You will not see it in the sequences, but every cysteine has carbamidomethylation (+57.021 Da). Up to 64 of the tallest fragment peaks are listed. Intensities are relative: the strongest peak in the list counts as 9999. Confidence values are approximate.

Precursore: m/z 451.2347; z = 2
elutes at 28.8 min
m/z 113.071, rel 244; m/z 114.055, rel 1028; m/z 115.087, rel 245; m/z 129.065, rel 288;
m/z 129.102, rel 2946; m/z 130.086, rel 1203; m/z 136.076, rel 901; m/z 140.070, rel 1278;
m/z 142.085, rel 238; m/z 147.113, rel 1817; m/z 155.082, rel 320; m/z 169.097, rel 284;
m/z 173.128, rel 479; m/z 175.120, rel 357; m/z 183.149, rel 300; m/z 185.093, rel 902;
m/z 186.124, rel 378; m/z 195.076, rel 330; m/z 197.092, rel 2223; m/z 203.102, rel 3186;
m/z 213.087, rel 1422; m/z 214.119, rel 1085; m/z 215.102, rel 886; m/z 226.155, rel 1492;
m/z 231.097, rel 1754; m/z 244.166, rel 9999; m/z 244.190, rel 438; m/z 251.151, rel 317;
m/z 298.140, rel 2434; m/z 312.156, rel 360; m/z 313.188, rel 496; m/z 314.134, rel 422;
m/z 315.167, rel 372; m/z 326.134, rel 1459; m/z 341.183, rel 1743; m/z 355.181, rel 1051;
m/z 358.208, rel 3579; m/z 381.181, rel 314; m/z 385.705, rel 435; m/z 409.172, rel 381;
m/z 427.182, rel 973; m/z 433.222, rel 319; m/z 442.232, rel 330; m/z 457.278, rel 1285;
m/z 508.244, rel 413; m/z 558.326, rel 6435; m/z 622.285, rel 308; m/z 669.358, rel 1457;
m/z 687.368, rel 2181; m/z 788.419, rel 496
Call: [+42.0106]-ATETVNPK
Confidence in the match: 99%
Modifications: acetylation on the N-terminus
Calculated monoisotopic mass: 900.4553 Da
Mass error: -0.5 ppm
Backbone bonds with an ion: 7 of 7
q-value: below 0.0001
Identified fragments:
147.113 → y1
244.166 → y2
358.208 → y3
457.278 → y4
558.326 → y5
687.368 → y6
788.419 → y7
114.055 → b1
215.102 → b2
129.102 → y1-H2O
130.086 → y1-NH3
226.155 → y2-H2O
341.183 → y3-NH3
669.358 → y6-H2O
385.705 → y7-H2O^2
197.092 → b2-H2O
326.134 → b3-H2O
427.182 → b4-H2O
442.232 → p-H2O^2
186.124 → internal VN-CO
203.102 → internal TE-CO
213.087 → internal TE-H2O
214.119 → internal VN
231.097 → internal TE
315.167 → internal TVN

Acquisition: Sampled organism(s): Solanum lycopersicum. Conditions of this sample: strain: Micro-Tom; material: stamens from 10 mm floral buds. The digestion used trypsin. Analysis was carried out on Q Exactive.